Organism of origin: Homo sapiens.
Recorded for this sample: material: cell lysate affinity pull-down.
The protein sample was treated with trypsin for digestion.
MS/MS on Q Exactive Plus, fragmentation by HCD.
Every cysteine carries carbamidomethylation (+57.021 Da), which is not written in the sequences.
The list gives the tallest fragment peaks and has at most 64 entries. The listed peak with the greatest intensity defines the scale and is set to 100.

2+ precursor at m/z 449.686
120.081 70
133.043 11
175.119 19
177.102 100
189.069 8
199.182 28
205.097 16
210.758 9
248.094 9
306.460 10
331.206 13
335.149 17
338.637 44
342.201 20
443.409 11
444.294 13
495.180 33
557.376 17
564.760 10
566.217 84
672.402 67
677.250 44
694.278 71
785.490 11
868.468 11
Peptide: GFQACCR (confidence 0.99)
Modified residues: only the fixed ones | Chemical formula: C35H55N13O11S2 | Matched intensity: 63% | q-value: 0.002 | Species: Homo sapiens | Neutral mass: 897.357 Da | Peptide ends: one end was not made by the enzyme | Residues whose order the peaks leave open: G1-F2
Peak annotations: 177.102 [a2], 566.217 [y4], 694.278 [y5], 120.081 [Imm-F], 677.250 [y5-NH3], 495.180 [y3], 175.119 [y1], 335.149 [y2], 205.097 [b2], 133.043 [Imm-C(cam)]